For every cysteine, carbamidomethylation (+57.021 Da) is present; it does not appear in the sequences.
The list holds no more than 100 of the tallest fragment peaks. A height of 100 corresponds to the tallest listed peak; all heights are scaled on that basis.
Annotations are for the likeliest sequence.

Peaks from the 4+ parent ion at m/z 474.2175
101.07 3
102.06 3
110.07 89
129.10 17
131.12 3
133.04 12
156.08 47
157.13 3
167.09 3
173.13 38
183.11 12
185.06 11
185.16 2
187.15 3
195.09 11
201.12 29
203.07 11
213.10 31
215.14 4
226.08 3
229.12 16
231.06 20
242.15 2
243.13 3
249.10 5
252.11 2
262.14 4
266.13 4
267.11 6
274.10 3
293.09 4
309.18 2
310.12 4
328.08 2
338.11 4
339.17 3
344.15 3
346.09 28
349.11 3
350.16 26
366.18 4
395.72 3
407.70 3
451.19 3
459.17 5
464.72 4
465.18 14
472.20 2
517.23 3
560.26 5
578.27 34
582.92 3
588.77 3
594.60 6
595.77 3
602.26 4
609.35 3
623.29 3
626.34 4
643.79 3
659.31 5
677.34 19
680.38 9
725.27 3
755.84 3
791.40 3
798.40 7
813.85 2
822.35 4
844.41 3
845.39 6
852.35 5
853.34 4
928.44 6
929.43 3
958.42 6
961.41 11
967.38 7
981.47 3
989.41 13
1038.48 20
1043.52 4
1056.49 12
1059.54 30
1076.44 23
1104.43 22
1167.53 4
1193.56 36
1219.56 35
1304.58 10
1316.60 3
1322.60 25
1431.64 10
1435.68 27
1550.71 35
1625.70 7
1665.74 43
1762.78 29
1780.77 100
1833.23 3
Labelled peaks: 1780.77: y(16), 110.07: imm H, 156.08: y(1), 1665.74: y(15), 1193.56: y(11), 1550.71: y(14), 578.27: y(5), 213.10: y(2), 1762.78: y(16)-H2O, 201.12: a(2), 346.09: internal DDD, 1435.68: y(13), 350.16: y(3), 1322.60: y(12), 1038.48: y(10)-H2O, 231.06: internal DD, 677.34: y(6), 229.12: b(2), 465.18: y(4), 1056.49: y(10), 195.09: y(2)-H2O, 203.07: internal DD-CO, 1304.58: y(12)-H2O, 267.11: internal EH, 928.44: y(9), 249.10: internal EH-H2O, 560.26: y(5)-H2O, 459.17: b(4), 366.18: internal LDH, 215.14: internal LE-CO, 310.12: internal DHG, 464.72: y(9)^2, 266.13: internal HQ, 339.17: y(6)^2, 407.70: y(7)^2, 102.06: imm E, 344.15: b(3), 243.13: internal LE, 588.77: y(11)-NH3^2, 101.07: imm Q, 1316.60: b(12), 252.11: internal GGH
Candidates:
* LDDDLEHQGGHVLDHGH, 0.99
Modifications: none
Formula: C79H116N26O29
Monoisotopic mass: 1892.8402 Da
Bond coverage: 15 of 16
Order taken from the database: none

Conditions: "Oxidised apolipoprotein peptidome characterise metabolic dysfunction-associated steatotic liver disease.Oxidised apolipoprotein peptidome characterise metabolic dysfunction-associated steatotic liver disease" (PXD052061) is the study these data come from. The biological source of the sample is Homo sapiens. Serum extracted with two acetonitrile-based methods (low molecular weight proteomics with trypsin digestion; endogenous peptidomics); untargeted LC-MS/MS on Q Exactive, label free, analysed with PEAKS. Conditions of this sample: material: serum. There was no protease digestion in this experiment. MS used: Q Exactive.